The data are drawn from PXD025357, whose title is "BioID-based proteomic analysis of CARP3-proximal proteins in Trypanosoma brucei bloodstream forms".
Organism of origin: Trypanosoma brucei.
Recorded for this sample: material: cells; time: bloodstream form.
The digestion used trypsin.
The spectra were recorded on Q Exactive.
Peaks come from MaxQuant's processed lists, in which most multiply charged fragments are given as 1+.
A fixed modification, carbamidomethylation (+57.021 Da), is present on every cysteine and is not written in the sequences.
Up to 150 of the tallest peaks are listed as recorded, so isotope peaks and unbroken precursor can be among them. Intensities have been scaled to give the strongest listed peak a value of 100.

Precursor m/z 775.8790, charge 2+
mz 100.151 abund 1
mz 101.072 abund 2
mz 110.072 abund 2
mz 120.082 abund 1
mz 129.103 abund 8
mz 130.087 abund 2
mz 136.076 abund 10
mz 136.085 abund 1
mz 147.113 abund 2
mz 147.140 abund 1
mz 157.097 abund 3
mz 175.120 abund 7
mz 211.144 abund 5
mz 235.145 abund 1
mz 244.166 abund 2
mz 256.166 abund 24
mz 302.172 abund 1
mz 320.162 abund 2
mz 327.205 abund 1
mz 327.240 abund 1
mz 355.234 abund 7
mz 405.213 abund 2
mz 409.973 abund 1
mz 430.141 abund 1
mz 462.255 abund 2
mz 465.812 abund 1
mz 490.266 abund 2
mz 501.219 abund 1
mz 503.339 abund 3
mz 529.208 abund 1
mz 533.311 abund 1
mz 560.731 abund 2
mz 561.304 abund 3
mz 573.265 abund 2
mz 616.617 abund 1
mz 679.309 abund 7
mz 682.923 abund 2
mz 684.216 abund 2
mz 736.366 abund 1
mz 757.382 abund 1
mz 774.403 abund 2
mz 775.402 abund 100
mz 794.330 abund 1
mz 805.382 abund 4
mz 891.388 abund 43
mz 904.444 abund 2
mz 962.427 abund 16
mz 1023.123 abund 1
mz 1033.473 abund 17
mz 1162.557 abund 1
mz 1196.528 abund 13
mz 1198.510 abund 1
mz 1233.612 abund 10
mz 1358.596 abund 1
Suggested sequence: GVVVYAAPDGCVSEK, secure, 99%
Formula: C67H107N17O23S; Theoretical neutral mass: 1549.7446 Da; Precursor error: -0.8 ppm; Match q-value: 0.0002; Species: Trypanosoma brucei; Measured neutral mass: 1549.743 Da
Identified fragments: 891.39 is y8, 256.17 is b3, 1033.47 is y10, 962.43 is y9, 1196.53 is y11, 136.08 is imm Y, 129.10 is a2, 679.31 is y6, 355.23 is b4, 157.10 is b2, 130.09 is y1-NH3, 462.26 is y4, 147.11 is y1, 405.21 is internal-VYAA, 327.24 is a4, 794.33 is y7, 430.14 is internal-PDGC, 529.21 is internal-PDGCV